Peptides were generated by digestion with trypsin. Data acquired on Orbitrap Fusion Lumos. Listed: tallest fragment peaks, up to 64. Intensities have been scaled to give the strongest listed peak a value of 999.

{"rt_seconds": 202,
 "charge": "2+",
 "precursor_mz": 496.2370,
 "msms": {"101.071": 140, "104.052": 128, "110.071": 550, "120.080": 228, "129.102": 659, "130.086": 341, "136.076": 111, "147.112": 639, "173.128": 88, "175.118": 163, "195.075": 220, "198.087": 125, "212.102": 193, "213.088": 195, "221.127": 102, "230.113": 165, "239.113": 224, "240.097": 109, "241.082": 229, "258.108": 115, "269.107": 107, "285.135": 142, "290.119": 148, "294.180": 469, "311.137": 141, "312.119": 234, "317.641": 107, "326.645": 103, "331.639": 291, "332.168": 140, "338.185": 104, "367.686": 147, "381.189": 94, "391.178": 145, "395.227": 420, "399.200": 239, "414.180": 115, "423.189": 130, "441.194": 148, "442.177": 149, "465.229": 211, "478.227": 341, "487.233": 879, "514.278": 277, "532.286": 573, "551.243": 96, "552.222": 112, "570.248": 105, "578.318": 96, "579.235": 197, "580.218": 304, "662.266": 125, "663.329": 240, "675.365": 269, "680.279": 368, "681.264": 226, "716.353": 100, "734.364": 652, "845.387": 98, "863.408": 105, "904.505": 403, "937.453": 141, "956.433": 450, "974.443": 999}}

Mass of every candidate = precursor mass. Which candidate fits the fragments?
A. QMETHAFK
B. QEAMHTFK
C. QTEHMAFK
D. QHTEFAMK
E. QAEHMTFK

Selected: B, QEAMHTFK.

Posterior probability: 99%
Ion assignments: 487.233 [p-H2O++], 129.102 [y1-H2O+], 734.364 [y6+], 147.112 [y1+], 532.286 [y4+], 110.071 [immonium H], 294.180 [y2+], 395.227 [y3+], 680.279 [b6-H2O+], 130.086 [y1-NH3+], 580.218 [b5-NH3+], 514.278 [y4-H2O+], 663.329 [y5+], 312.119 [b3-NH3+], 241.082 [b2-NH3+], 120.080 [immonium F], 681.264 [b6-NH3+], 239.113 [internal-HT], 579.235 [b5-H2O+], 230.113 [a2+], 442.177 [b4-H2O+], 290.119 [b5-H2O++], 367.686 [y6++], 311.137 [b3-H2O+], 101.071 [a1+], 332.168 [y5++], 104.052 [immonium M], 414.180 [b7-H2O++], 258.108 [b2+], 240.097 [b2-H2O+], 269.107 [internal-MH], 863.408 [y7+], 716.353 [y6-H2O+], 845.387 [y7-H2O+]